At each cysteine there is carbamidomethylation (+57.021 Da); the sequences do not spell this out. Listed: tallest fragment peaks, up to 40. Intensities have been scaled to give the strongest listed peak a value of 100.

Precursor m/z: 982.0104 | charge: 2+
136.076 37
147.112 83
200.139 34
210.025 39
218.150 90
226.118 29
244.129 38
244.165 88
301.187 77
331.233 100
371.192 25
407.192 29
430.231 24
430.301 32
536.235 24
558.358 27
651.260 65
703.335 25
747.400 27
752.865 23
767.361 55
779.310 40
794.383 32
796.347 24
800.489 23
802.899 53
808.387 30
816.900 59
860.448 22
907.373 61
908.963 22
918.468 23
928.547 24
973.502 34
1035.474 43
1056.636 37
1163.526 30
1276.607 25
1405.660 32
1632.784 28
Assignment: KDYEDQQKQLEQVIAK, 0.99
Chemical formula: C85H139N23O30; Calculated monoisotopic mass: 1962.0058 Da; Precursor error: +0.2 ppm; Share of listed intensity explained: 75%; Backbone bonds with an ion: 14 of 15; Protein: Fibrinogen alpha chain (FGA, P02671); Position in protein: 195-210; Species: Homo sapiens; Order not fixed by the main ion series: K1-D2
Identified fragments: 136.076 [immonium Y]; 147.112 [y1]; 200.139 [y2-18]; 218.150 [y2]; 226.118 [b2-18]; 244.129 [b2]; 331.233 [y3]; 371.192 [QLE internal]; 407.192 [b3]; 430.301 [y4]; 536.235 [b4]; 558.358 [y5]; 651.260 [b5]; 703.335 [b11^2]; 767.361 [b12^2]; 779.310 [b6]; 800.489 [y7]; 808.387 [b13-17^2]; 816.900 [b13^2]; 860.448 [y14^2]; 907.373 [b7]; 908.963 [b15^2]; 928.547 [y8]; 973.502 [p-17^2]; 1035.474 [b8]; 1056.636 [y9]; 1163.526 [b9]; 1276.607 [b10]; 1405.660 [b11]; 1632.784 [b13]

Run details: The sample analysed here came from Homo sapiens. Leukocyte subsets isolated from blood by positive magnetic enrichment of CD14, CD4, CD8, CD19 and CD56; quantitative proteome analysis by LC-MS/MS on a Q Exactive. Conditions of this sample: clinical group: rheumatoid arthritis; material: CD8+ T cells; method: LC-MS/MS Q Exactive. MS2 fragmentation method: HCD.